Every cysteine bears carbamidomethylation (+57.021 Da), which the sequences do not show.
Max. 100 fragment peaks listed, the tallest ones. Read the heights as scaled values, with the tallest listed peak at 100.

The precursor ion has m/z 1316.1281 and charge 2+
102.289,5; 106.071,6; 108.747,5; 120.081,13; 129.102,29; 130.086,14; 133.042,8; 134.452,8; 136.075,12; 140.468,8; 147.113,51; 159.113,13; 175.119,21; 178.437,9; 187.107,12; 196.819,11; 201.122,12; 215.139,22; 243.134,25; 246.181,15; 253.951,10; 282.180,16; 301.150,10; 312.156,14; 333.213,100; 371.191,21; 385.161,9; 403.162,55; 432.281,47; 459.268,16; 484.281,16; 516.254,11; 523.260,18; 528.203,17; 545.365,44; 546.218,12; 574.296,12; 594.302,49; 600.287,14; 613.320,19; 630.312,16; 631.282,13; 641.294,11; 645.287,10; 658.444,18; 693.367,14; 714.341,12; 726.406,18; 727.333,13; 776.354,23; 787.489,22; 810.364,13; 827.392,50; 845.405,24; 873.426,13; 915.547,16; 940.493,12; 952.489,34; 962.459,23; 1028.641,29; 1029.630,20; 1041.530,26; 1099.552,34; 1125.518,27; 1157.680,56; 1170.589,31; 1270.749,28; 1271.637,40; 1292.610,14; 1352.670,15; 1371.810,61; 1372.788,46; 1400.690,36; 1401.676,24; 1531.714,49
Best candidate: IECLELDNLMETAFSTAVAANYR, 0.99
Mods: only the fixed ones
Explained intensity: 29%
Bonds covered: 14 of 22
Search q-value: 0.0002
Species: Vibrio cholerae
Precursor neutral mass: 2630.242 Da
Ion assignments:
120.081 Imm-F
133.042 Imm-C(cam)
136.075 Imm-Y
175.119 y1
215.139 a2
243.134 b2
385.161 b3-H2O
403.162 b3
516.254 b4
523.260 y4
594.302 y5
645.287 b5
693.367 y6
952.489 y9
1099.552 y10
1170.589 y11
1271.637 y12
1400.690 y13
1531.714 y14

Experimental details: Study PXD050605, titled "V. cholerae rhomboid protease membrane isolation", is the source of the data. Sample from Vibrio cholerae O1 biovar El Tor str. N16961. The digesting enzyme was trypsin. Analysis was carried out on Orbitrap Fusion Lumos.